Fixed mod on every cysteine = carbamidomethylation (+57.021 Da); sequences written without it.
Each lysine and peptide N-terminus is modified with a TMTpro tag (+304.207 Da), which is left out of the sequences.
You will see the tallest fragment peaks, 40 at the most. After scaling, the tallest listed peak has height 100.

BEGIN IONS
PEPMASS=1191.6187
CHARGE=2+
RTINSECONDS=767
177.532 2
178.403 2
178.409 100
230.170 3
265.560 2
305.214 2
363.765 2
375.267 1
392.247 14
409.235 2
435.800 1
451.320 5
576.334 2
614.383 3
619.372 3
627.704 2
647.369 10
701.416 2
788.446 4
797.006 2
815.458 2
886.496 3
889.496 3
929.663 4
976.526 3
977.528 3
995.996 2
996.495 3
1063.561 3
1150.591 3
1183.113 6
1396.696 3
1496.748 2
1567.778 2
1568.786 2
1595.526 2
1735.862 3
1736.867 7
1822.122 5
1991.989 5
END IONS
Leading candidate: SPSAPAATSSASSSTSSYK - 0.99
Modifications: only the fixed ones | Calculated mass: 2381.2207 Da | Error: +0.9 ppm | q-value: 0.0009 | Protein's organism: Homo sapiens
Assigned peaks: 392.247 -> b1, 647.369 -> b4, 1183.113 -> precursor-NH3^2, 451.320 -> y1, 788.446 -> y4, 996.495 -> y18^2+i, 886.496 -> b7, 889.496 -> y5, 1063.561 -> y7, 614.383 -> y2, 1735.862 -> y15, 619.372 -> a4, 1150.591 -> y8, 977.528 -> y6+i, 976.526 -> y6, 1496.748 -> y12, 1568.786 -> y13+i, 576.334 -> b3, 701.416 -> y3, 995.996 -> y18^2, 1567.778 -> y13, 305.214 -> cleaved tag, 815.458 -> b6

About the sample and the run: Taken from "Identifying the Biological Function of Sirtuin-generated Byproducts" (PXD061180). The analysed material came from Homo sapiens. The sample: strain: HCT116; material: cell lysate; extract: soluble fraction after 48-58 °C heat gradient; multiplexed treatments: water control, O-acetyl-ADP-ribose, ADP-ribose, nicotinamide, NAD, AMP (1 mM each). enzyme=trypsin. Fragment spectra were generated by HCD and measured on Orbitrap Fusion Lumos.